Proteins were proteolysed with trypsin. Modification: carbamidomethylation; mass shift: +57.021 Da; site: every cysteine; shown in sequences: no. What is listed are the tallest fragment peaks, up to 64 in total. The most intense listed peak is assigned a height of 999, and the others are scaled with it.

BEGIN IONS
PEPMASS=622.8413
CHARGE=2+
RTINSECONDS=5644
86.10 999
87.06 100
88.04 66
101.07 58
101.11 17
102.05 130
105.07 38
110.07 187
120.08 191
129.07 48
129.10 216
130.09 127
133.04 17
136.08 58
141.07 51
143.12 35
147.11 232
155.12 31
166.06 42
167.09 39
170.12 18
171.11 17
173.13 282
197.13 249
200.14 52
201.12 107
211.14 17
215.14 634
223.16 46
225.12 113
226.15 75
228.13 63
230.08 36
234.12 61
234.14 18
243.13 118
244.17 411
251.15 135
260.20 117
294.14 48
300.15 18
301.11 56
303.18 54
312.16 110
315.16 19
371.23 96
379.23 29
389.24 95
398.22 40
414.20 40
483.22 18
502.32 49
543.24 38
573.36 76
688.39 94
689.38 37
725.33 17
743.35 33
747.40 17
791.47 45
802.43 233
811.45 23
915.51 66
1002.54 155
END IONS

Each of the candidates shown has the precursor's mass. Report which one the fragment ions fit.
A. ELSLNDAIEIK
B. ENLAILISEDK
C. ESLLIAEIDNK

A.

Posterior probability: 0.99
Identified fragments: {"Imm-L/I": 86.10, "Imm-N": 87.06, "Imm-D": 88.04, "Imm-K": 101.11, "a_1": 102.05, "y_1-H2O": 129.10, "y_1-NH3": 130.09, "y_1": 147.11, "internal LS-CO": 173.13, "internal LN-CO": 200.14, "internal LS": 201.12, "a_2": 215.14, "b_2-H2O": 225.12, "internal LN": 228.13, "internal ND": 230.08, "b_2": 243.13, "y_2": 260.20, "internal DAI": 300.15, "internal NDA": 301.11, "b_3-H2O": 312.16, "internal SLN": 315.16, "y_3-H2O": 371.23, "y_3": 389.24, "internal LNDA": 414.20, "y_4": 502.32, "y_5": 573.36, "y_6": 688.39, "b_7": 743.35, "y_7": 802.43, "y_8": 915.51, "y_9": 1002.54}